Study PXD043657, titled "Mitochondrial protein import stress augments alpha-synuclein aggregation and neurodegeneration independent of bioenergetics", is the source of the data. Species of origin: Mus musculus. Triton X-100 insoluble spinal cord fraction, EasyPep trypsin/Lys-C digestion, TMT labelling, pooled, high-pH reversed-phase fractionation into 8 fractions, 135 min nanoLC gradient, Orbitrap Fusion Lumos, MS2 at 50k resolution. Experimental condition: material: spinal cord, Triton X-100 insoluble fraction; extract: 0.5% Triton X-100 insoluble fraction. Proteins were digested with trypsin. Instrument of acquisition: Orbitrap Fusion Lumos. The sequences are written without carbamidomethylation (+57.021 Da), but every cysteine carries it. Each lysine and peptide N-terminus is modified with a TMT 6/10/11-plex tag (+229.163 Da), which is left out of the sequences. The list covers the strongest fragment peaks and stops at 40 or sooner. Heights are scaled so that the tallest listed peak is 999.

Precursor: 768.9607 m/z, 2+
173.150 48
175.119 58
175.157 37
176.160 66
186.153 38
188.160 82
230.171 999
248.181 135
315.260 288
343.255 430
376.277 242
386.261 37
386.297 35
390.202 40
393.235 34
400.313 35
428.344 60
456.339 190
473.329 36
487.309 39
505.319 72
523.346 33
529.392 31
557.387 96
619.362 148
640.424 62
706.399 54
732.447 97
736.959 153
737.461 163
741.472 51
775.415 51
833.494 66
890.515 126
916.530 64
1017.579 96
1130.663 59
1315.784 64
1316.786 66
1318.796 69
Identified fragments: {"y1 +K": 376.277, "y2 +E": 505.319, "y3 +N": 619.362, "y4 +I": 732.447, "y5 +T": 833.494, "b1 +L": 343.255, "b2 +I": 456.339, "b3 +T": 557.387, "y2-H2O": 487.309, "y6-CH4SO": 916.530, "y7-CH4SO": 1017.579, "y8-CH4SO": 1130.663, "b4-CH4SO": 640.424, "b5-CH4SO": 741.472, "a1": 315.260, "a2": 428.344, "a3": 529.392, "precursor-CH4SO^2": 736.959, "cleaved tag": 230.171, "precursor-CH4SO^2 isotope": 737.461}
Likeliest peptide: LITM(ox)TINEK, 0.99
Precursor mass error: +4.5 ppm
Bond coverage: 8 of 8
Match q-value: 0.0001
Taxon: Mus musculus
Measured neutral mass: 1535.907 Da
Order not fixed by the main ion series: none